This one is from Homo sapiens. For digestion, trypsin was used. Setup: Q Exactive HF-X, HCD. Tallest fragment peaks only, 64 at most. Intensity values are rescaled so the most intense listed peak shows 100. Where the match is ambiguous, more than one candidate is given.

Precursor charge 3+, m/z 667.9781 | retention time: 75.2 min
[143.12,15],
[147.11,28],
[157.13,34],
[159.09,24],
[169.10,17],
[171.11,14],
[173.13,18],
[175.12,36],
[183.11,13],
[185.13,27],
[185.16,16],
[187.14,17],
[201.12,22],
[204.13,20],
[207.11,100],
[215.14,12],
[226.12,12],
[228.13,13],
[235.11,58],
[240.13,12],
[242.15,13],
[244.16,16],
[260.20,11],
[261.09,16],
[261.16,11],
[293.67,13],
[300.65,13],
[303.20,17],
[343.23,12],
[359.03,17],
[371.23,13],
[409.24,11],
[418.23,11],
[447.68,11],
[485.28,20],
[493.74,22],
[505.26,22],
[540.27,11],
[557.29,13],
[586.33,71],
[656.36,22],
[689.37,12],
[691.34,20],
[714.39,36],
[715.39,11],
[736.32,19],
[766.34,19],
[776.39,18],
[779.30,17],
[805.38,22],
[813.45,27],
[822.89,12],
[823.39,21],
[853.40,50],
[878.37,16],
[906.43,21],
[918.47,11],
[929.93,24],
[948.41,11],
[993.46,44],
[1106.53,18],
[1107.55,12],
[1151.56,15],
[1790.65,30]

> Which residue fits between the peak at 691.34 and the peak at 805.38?
The match is asparagine (N): gap 114.04, residue mass 114.04.

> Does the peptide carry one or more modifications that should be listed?
No modifications to list.

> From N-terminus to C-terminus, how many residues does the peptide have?
It has 19 residues.

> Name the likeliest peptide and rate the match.
SFMESGGTVLSTNWSDVGK
Est. probability: 99%

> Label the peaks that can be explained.
147.11 (y1) | 159.09 (W immonium) | 204.13 (y2) | 207.11 (a2) | 235.11 (b2) | 303.20 (y3) | 371.23 (int GTVL) | 418.23 (y4) | 505.26 (y5) | 691.34 (y6) | 779.30 (b8-H2O) | 805.38 (y7) | 878.37 (b9-H2O) | 906.43 (y8) | 993.46 (y9) | 1106.53 (y10)

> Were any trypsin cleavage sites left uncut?
The peptide contains none.

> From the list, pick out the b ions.
b2.

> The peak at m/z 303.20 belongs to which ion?
Assignment for m/z 303.20: y3, i.e. the last 3 residues (VGK), charge 1+.